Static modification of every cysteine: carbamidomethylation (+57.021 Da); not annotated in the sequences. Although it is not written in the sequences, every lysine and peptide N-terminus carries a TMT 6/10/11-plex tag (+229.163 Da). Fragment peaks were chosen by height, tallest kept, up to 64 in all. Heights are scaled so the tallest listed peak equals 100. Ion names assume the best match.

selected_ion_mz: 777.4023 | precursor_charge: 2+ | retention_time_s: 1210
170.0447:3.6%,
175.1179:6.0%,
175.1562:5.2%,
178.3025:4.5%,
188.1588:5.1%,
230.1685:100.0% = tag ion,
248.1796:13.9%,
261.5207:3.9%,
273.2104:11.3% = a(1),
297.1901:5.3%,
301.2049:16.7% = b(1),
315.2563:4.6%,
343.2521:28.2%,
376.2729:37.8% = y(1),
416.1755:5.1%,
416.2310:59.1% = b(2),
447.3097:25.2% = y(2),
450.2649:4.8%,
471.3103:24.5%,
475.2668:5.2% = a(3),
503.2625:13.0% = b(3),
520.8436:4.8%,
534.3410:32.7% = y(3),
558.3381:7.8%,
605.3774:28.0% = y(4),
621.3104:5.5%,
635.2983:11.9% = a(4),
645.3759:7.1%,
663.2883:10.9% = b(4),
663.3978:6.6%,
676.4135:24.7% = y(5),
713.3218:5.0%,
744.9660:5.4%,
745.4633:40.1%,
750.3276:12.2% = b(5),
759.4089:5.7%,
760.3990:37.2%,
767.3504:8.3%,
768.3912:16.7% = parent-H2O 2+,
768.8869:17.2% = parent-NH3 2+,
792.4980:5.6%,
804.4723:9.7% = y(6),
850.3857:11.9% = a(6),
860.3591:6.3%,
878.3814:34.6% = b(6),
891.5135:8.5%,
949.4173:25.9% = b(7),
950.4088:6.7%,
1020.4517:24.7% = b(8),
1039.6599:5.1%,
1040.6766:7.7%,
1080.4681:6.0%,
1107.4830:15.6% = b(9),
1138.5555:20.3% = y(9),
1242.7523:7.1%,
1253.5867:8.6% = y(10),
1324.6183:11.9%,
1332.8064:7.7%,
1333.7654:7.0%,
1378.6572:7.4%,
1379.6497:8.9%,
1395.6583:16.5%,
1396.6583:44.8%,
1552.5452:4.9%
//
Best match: ADSCSQAASAK
Match confidence: very high
Formula: C57[13C]8H110N16[15N]2O23S; Theoretical neutral mass: 1552.7921 Da; Explained intensity: 58%; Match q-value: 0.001; Species: Mus musculus; Order not shown by the fragments: none

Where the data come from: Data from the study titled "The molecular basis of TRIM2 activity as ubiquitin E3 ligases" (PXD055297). Species listed for the study: Homo sapiens and Mus musculus. Sample details: method: TMT isobaric labelling, high pH reversed-phase fractionation, nanoLC-MS/MS DDA; fraction: fraction 7. Peptides were produced with trypsin as the protease. Fragmentation technique: HCD.